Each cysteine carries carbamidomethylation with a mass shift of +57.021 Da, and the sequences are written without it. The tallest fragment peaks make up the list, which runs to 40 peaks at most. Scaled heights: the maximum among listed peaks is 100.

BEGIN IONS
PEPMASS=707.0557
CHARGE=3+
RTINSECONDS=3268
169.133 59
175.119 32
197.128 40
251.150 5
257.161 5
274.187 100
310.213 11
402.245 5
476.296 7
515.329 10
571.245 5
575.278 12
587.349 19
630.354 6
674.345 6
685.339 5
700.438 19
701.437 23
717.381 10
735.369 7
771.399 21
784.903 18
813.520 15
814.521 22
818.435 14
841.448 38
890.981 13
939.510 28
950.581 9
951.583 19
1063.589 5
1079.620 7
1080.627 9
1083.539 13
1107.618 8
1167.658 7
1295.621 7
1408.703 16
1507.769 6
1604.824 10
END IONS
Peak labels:
175.12 y1
274.19 y2
575.28 y5
674.35 y6
771.40 y7
1083.54 y11
735.37 y14(2+)
257.16 y2-17
310.21 int. PVI
Suggested sequence: AGVPVIITREPGGTPVGEDVR (90%)
Modified residues: none
Elemental formula: C92H155N27O30
Theoretical neutral mass: 2118.1433 Da
Precursor error: +0.9 ppm
Explained intensity: 31%
Cleavages seen: 7 of 20
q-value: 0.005
Neutral mass: 2118.145 Da

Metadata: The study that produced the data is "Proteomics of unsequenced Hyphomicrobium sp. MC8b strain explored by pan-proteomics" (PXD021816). The sample was obtained from Hyphomicrobium sp. MC8b. Experimental condition: strain: MC8b; material: cells; medium: mineral minimal medium; time: exponential phase; genome: PRJEB40967. The enzyme used for digestion was trypsin. Measured on Q Exactive HF.